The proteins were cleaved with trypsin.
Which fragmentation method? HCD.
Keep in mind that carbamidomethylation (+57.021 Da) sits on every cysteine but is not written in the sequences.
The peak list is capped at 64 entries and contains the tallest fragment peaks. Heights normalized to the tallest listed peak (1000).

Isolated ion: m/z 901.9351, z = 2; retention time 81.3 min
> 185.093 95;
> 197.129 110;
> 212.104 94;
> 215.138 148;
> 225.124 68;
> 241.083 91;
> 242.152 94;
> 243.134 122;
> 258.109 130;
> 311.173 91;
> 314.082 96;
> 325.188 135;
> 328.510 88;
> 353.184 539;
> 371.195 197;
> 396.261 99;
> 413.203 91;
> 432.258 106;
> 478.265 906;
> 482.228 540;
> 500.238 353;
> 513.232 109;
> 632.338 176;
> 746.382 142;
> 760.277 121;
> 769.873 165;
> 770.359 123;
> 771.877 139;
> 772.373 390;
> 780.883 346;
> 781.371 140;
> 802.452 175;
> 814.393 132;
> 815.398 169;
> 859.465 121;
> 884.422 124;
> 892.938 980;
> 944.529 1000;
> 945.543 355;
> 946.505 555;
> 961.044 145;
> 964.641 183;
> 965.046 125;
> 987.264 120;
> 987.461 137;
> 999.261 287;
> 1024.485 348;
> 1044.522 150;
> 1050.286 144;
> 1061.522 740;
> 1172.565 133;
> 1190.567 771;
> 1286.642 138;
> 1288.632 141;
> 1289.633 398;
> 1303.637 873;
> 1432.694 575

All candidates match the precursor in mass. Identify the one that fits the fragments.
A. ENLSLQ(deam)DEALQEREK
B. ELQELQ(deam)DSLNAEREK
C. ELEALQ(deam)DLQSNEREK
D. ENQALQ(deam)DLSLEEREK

Best fit: B
Matching the b and y ions to the spectrum gives 2 for A, 13 for B, 3 for C and 1 for D.

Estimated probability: 0.90
Explained peaks: 432.258 (y(3) +REK) | 632.338 (y(5) +AE) | 746.382 (y(6) +N) | 859.465 (y(7) +L) | 946.505 (y(8) +S) | 1061.522 (y(9) +D) | 1190.567 (y(10) +Q(deam)) | 1303.637 (y(11) +L) | 1432.694 (y(12) +E) | 780.883 (y(13)(2+) +Q) | 243.134 (b(2) +EL) | 371.195 (b(3) +Q) | 500.238 (b(4) +E) | 1172.565 (y(10)-H2O) | 1286.642 (y(11)-NH3) | 771.877 (y(13)-H2O(2+)) | 772.373 (y(13)-NH3(2+)) | 225.124 (b(2)-H2O) | 353.184 (b(3)-H2O) | 482.228 (b(4)-H2O) | 215.138 (a(2)) | 892.938 (precursor-H2O(2+)) | 242.152 (int(LQ)) | 258.109 (int(QE))